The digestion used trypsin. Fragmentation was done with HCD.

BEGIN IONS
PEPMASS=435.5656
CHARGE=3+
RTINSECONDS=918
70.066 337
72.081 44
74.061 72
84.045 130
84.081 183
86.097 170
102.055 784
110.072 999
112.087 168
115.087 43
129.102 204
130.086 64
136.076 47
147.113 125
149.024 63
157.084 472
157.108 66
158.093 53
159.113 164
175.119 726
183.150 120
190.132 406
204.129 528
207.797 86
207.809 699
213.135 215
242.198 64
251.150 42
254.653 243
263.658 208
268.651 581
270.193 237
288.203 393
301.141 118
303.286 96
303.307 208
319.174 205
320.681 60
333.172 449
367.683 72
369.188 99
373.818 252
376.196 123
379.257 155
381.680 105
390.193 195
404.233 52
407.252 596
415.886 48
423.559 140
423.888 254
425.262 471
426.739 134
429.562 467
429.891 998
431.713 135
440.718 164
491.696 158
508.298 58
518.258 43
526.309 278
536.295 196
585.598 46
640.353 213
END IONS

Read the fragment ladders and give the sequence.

Converting the precursor at m/z 435.5656 (3+) to neutral mass gives 1303.675 Da.

Start at 19.018 (water plus a proton) and follow the y series from the C-terminus:
y1 175.119: +156.101 = R
y2 288.203: +113.084 = L/I
y3 425.262: +137.059 = H
y4 526.309: +101.047 = T
y5 640.353: +114.044 = N
Step from the last y ion to MH+: 664.33 = a gap (residues unknown)

Here is the b series, read from the N-terminus and starting from a proton (1.007):
b2 270.193: +269.186 = a gap, perhaps L/I + R
b3 407.252: +137.059 = H
b4 536.295: +129.043 = E

b 536.295 plus y 640.353 differs from the neutral mass plus two protons by 129.04 = E

Together the steps give <269.186>HEENTHLR, with each open stretch written as its mass. Each L may be isoleucine.

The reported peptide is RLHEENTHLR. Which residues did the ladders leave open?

- RL: calculated 269.185, observed 269.186
The whole peptide comes to 1303.675 Da, against 1303.675 measured.

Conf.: confident
Assigned peaks:
imm(H) 110.072
parent-NH3+++ 429.891
imm(E) 102.055
y1+ 175.119
b3+ 407.252
b4++ 268.651
b3++ 204.129
y3+ 425.262
parent-H2O+++ 429.562
b5++ 333.172
y2+ 288.203
y4+ 526.309
y4-H2O++ 254.653
b2+ 270.193
y3++ 213.135
y5+ 640.353
y4++ 263.658
b4+ 536.295
b6++ 390.193
imm(L/I) 86.097
imm(R-NH3) 112.087
b7++ 440.718
a3+ 379.257
b7-H2O++ 431.713
imm(E-H2O) 84.045
y6-H2O++ 376.196
b6-NH3++ 381.680
imm(T) 74.061
y1-H2O+ 157.108
a2+ 242.198
y5++ 320.681
y4-H2O+ 508.298
y1-NH3+ 158.093
y8++ 518.258
LH internal 251.150